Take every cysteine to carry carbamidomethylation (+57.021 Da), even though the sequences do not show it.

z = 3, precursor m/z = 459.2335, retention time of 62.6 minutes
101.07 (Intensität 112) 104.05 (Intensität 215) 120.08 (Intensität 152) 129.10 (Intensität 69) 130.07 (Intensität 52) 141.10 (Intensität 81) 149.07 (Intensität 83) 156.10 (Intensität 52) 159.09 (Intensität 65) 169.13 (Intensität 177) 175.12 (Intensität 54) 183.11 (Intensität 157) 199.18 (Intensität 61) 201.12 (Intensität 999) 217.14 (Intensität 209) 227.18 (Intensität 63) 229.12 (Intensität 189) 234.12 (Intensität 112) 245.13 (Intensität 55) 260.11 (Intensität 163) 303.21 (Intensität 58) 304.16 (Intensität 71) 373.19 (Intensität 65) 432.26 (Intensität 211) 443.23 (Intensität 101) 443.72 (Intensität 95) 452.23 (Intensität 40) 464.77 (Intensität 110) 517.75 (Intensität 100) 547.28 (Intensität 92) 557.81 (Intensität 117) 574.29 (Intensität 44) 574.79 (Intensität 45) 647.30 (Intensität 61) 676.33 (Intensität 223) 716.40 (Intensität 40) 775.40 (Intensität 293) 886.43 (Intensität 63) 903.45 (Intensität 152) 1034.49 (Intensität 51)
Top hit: DLIMQVEDERK (confidence 99%)
Formula: C57H98N16O21S
Monoisotopic mass: 1374.6813 Da
Precursor error: -1.9 ppm
Share of listed intensity explained: 73%
Bond coverage: 8 of 10
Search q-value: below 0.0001
Protein: Myosin heavy chain 11 (myh11a, A0A8C4HLP8)
Neutral mass: 1374.679 Da
Fragment matches:
101.07 (Intensität 112)(immonium Q) 104.05 (Intensität 215)(immonium M) 120.08 (Intensität 152)(n/a) 129.10 (Intensität 69)(y(1)-H2O) 130.07 (Intensität 52)(n/a) 141.10 (Intensität 81)(n/a) 149.07 (Intensität 83)(n/a) 156.10 (Intensität 52)(n/a) 159.09 (Intensität 65)(n/a) 169.13 (Intensität 177)(n/a) 175.12 (Intensität 54)(n/a) 183.11 (Intensität 157)(n/a) 199.18 (Intensität 61)(internal-LI-CO) 201.12 (Intensität 999)(a(2)) 217.14 (Intensität 209)(internal-IM-CO) 227.18 (Intensität 63)(internal-LI) 229.12 (Intensität 189)(b(2)) 234.12 (Intensität 112)(n/a) 245.13 (Intensität 55)(internal-IM) 260.11 (Intensität 163)(internal-MQ) 303.21 (Intensität 58)(y(2)) 304.16 (Intensität 71)(n/a) 373.19 (Intensität 65)(internal-IMQ) 432.26 (Intensität 211)(y(3)) 443.23 (Intensität 101)(y(7)-H2O++) 443.72 (Intensität 95)(y(7)-NH3++) 452.23 (Intensität 40)(y(7)++) 464.77 (Intensität 110)(n/a) 517.75 (Intensität 100)(y(8)++) 547.28 (Intensität 92)(y(4)) 557.81 (Intensität 117)(n/a) 574.29 (Intensität 44)(y(9)++) 574.79 (Intensität 45)(y(9)++ isotope) 647.30 (Intensität 61)(n/a) 676.33 (Intensität 223)(y(5)) 716.40 (Intensität 40)(n/a) 775.40 (Intensität 293)(y(6)) 886.43 (Intensität 63)(y(7)-NH3) 903.45 (Intensität 152)(y(7)) 1034.49 (Intensität 51)(y(8))

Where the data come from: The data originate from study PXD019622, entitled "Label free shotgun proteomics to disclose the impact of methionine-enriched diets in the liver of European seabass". The sample derives from Dicentrarchus labrax. Experimental condition: material: liver; time: 85 days of feeding. Enzyme used for proteolysis: trypsin. Mass spectrometer used: Q Exactive.